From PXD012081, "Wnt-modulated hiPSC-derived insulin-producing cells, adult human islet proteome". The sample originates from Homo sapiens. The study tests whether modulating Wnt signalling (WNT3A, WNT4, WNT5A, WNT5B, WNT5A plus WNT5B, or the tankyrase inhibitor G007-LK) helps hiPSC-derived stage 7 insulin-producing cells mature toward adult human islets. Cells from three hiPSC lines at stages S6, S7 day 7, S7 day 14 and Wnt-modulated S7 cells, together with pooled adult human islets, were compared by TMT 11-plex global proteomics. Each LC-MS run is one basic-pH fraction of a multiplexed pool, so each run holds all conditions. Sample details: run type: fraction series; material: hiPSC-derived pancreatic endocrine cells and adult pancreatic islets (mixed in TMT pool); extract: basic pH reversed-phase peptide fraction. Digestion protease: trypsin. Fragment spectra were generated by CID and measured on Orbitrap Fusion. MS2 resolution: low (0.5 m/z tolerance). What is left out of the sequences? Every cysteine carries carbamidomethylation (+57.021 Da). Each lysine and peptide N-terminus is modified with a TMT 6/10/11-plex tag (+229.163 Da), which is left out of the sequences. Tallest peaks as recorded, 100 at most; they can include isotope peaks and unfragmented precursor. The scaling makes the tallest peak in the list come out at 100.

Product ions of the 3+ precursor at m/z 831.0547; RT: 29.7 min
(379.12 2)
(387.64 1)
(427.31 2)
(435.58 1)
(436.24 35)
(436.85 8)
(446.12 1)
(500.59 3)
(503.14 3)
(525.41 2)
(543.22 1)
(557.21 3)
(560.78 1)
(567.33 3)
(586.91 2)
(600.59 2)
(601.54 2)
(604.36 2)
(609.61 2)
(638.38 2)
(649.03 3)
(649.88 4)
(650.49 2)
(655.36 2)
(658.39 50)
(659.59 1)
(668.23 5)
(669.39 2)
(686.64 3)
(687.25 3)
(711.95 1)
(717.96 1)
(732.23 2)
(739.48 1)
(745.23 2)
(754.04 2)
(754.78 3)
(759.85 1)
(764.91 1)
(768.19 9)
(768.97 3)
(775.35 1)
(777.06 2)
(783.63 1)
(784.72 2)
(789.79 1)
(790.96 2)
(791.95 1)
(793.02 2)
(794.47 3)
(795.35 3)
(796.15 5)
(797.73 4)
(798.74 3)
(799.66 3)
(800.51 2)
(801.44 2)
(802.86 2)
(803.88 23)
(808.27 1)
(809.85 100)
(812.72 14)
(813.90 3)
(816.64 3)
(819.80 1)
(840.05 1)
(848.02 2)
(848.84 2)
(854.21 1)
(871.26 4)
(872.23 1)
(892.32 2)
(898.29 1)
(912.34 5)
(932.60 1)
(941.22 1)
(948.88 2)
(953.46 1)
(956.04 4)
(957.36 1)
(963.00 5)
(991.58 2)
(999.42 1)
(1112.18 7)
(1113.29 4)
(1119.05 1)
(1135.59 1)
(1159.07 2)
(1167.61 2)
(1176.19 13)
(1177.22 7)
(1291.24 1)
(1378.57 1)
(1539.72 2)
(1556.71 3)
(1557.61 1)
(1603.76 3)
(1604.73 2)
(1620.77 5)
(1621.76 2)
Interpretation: RGVITDQNSDGYCQTGTM[Oxidation]SR [99%]
PTMs: oxidation on M18; Molecular formula: C96[13C]4H164N31[15N]O38S2; Precursor error: -0.3 ppm; Matched intensity: 33%; Bonds covered: 8 of 19; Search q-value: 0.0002; Protein: Desmoplakin (DSP, P15924); Residues: 45-64; Protein's organism: Homo sapiens; Neutral mass: 2490.142 Da
Annotated peaks: y6 = 668.23; y7 = 796.15; y8 = 956.04; y10 = 1176.19; b6 = 871.26; b6++ = 436.24; b8++ = 557.21; b10++ = 658.39; b11++ = 686.64; b12++ = 768.19; b14++ = 912.34; b15++ = 963.00; y6 13C = 669.39; b6 13C = 872.23; y10 13C = 1177.22